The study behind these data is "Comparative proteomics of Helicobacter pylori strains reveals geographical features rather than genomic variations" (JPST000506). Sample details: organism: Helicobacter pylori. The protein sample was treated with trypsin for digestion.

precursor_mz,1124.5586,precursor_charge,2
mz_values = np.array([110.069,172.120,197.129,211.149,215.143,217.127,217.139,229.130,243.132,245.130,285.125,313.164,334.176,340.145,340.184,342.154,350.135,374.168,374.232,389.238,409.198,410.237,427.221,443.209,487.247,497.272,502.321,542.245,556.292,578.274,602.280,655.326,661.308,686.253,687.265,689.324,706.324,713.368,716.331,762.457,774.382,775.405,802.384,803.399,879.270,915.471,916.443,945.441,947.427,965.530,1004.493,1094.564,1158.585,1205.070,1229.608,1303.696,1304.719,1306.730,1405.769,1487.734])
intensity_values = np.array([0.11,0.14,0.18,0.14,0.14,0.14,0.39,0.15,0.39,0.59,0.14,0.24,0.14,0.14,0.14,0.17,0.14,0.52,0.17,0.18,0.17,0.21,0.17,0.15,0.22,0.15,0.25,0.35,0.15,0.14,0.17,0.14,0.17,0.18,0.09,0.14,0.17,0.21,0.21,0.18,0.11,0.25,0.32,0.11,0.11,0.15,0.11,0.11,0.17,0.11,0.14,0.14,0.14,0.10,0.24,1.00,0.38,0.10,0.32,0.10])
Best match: MLEIDNQTPLESDFLLLEK - 90%
Elemental formula: C100H162N22O34S; Matched intensity: 37%; Bonds covered: 9 of 18; Precursor neutral mass: 2247.103 Da; Order not shown by the fragments: M1-L2, Q7-T8, P9-D13, F14-L15, L17-K19
Interpreted peaks: 217.14 a2 | 245.13 b2 | 340.18 internal-PLE | 350.14 internal-SDF | 374.17 b3 | 389.24 y3 | 487.25 b4 | 502.32 y4 | 542.25 internal-PLESD | 602.28 b5 | 716.33 b6 | 762.46 y6 | 945.44 b8 | 1303.70 y11